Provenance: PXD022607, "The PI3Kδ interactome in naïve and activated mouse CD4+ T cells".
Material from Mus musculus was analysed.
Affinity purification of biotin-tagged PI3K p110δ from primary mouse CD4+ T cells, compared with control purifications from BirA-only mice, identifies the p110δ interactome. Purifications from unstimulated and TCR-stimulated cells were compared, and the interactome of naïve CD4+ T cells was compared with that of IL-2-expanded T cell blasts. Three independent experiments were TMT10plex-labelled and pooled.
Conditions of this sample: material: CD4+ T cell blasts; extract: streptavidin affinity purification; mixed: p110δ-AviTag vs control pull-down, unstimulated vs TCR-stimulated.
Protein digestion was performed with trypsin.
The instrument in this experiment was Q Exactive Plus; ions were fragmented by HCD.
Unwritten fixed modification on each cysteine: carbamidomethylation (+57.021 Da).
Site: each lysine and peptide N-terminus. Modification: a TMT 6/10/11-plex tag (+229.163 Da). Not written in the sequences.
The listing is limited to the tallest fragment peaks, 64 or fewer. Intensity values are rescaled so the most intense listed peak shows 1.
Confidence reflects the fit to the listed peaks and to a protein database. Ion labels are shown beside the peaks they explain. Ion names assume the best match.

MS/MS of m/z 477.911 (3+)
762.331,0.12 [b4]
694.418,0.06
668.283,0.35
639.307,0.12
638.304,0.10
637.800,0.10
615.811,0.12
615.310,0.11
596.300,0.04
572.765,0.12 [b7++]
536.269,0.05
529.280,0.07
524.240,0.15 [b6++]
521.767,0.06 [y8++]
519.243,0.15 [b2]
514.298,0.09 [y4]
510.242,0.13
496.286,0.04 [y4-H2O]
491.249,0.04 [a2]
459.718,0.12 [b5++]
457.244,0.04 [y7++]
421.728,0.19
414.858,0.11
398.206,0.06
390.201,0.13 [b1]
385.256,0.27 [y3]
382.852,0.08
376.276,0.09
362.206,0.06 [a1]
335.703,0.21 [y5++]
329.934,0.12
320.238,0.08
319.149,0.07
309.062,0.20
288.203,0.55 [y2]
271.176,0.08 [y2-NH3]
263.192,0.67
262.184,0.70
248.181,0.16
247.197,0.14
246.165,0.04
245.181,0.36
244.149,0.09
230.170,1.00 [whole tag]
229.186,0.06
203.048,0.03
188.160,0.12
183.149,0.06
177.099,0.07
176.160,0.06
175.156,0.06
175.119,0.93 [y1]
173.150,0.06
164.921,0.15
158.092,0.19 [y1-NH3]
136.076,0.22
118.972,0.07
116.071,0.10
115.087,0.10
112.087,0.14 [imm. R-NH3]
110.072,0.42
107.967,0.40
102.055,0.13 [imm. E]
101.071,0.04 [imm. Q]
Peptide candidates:
1. CEQDREPLR (confidence 99%)
Chemical formula: C55[13C]4H99N18[15N]O20S; Monoisotopic mass: 1430.7139 Da; Bond coverage: 7 of 8; Order taken from the database: Q3-D4